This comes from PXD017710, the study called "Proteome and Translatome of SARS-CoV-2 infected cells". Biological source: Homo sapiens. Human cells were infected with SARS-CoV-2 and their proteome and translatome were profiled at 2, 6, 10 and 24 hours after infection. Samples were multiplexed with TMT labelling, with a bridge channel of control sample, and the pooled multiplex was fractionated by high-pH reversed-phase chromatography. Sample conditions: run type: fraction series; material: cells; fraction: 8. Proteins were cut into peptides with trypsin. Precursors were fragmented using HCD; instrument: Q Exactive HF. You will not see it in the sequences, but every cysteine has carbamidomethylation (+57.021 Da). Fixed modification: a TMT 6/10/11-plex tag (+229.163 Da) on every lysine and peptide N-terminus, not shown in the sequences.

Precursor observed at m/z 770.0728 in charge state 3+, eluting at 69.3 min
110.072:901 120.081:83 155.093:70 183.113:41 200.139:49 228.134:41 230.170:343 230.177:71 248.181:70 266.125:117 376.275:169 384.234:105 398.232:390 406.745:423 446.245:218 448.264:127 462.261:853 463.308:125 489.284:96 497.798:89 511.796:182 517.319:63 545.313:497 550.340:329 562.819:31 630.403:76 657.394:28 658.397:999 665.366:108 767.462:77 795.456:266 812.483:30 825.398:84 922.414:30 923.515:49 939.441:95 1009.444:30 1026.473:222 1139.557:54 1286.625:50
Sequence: SEVLHQVFISNCDSSK [99%]
Modified residues: only the fixed ones
Precursor mass error: +1.3 ppm
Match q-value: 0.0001
Protein: N-acetylgalactosaminyltransferase 7 (GALNT7, Q86SF2)
Position in protein: 629-644
Neutral mass: 2307.197 Da
Annotated peaks: 658.397: b4, 110.072: imm H, 462.261: b6++, 545.313: b3, 398.232: b5++, 230.170: cleaved tag, 550.340: y3, 795.456: b5, 1026.473: y7, 446.245: b2, 511.796: b7++, 376.275: y1, 463.308: y2, 266.125: int HQ, 665.366: y4, 939.441: y6, 825.398: y5, 120.081: imm F, 767.462: a5, 630.403: a4, 517.319: a3, 1139.557: y8, 1286.625: y9, 923.515: b6, 200.139: int QV-CO, 228.134: int QV, 1009.444: y7-NH3, 922.414: y6-NH3